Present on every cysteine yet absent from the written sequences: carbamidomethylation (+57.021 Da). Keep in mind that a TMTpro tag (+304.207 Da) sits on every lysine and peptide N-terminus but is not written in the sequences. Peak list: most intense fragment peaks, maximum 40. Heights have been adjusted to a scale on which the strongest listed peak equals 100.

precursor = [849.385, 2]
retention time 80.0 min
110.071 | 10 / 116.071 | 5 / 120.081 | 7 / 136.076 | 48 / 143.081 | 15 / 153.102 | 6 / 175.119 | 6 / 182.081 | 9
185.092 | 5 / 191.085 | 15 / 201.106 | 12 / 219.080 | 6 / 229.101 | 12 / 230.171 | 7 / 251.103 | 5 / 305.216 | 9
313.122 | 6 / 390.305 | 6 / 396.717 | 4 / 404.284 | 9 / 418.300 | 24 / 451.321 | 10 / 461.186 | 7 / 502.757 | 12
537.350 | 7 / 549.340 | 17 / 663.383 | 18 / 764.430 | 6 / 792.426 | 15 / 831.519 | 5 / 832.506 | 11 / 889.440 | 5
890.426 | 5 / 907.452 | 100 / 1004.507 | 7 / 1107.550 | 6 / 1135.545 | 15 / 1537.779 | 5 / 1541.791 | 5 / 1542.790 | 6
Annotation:
imm(Y): 136.076
y1: 182.081
internal SM-CO: 191.085
internal PM-CO: 201.106
internal SM: 219.080
internal PM: 229.101
internal YS: 251.103
tag ion: 305.216
y2: 313.122
a1: 390.305
b1: 418.300
b2: 549.340
b3: 663.383
a4: 764.430
b4: 792.426
b5-H2O: 889.440
b5-NH3: 890.426
b5: 907.452
b6: 1004.507
a7: 1107.550
b7: 1135.545
Ranking:
1) LMNEDPMYSMY (prob. 99%)
Modified residues: only the fixed ones
Calculated monoisotopic mass: 1696.7471 Da
Share of listed intensity explained: 71%
Bond coverage: 9 of 10
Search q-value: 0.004
Protein: Signal transducing adapter molecule 1 (STAM, Q92783)
Protein positions: 374-384
Organism: Homo sapiens
Precursor neutral mass: 1696.755 Da
Order not shown by the fragments: Y8-S9

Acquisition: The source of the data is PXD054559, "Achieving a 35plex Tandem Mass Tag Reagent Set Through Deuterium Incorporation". Sample: Homo sapiens. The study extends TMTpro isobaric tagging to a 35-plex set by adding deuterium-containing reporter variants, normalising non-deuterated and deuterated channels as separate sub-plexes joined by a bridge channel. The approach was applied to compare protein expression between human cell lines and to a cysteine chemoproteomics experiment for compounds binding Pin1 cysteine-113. The sample: material: cells. The enzyme used for digestion was trypsin. Note that fragmentation was by HCD.